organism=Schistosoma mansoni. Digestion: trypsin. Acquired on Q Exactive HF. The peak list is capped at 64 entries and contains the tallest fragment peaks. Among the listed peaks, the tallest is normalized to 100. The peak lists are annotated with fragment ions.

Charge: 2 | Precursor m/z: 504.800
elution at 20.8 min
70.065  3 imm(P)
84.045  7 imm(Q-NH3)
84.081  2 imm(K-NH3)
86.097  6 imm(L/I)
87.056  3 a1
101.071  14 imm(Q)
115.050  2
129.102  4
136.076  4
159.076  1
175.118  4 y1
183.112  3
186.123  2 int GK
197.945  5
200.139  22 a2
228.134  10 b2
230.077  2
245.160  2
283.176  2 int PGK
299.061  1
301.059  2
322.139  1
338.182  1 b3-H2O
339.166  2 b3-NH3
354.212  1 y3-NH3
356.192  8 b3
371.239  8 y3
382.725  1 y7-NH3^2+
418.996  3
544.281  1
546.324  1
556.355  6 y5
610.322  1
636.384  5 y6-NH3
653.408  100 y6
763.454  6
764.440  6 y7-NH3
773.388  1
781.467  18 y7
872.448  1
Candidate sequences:
1) NLQPGKPVR	0.99
Matched intensity: 85% | Source protein: Aconitate hydratase, mitochondrial (A0A3Q0KGR3) | Taxon: Schistosoma mansoni | Precursor neutral mass: 1007.585 Da | Residues the ladder does not order: N1-L2, G5-K6, P7-V8